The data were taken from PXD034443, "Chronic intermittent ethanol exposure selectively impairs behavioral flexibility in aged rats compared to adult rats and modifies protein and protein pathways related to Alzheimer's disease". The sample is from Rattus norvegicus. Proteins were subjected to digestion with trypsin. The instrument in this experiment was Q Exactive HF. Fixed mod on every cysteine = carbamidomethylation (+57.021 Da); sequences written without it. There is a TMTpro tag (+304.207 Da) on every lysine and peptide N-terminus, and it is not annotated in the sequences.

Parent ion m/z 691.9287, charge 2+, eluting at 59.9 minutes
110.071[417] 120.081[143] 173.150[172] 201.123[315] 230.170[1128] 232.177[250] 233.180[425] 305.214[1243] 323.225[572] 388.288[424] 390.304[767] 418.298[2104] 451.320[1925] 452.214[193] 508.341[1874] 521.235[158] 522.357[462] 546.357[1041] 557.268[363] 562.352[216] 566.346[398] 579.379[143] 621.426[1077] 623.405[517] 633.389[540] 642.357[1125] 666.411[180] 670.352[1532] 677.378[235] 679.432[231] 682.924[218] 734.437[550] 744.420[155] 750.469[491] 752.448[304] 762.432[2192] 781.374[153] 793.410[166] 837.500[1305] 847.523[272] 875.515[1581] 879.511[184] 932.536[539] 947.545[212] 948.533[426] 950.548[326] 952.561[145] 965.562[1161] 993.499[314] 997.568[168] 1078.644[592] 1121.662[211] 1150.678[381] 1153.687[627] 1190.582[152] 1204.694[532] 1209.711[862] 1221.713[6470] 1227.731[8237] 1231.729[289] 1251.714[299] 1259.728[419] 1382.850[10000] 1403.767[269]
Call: LQSEIGK
Confidence: 99%
Molecular formula: C49[13C]14H109N11[15N]4O18
Share of listed intensity explained: 49%
Protein: Calcium/calmodulin-dependent protein kinase kinase 1 (Camkk1, P97756)
Measured neutral mass: 1381.843 Da
Residues the ladder does not order: none
Interpreted peaks: 451.320 is y1 | 508.341 is y2 | 621.426 is y3 | 750.469 is y4 | 837.500 is y5 | 965.562 is y6 | 418.298 is b1 | 546.357 is b2 | 633.389 is b3 | 762.432 is b4 | 875.515 is b5 | 932.536 is b6 | 947.545 is y6-18 | 948.533 is y6-17 | 744.420 is b4-18 | 390.304 is a1 | 734.437 is a4 | 847.523 is a5 | 682.924 is precursor-18(2+) | 1382.850 is precursor | 305.214 is tag ion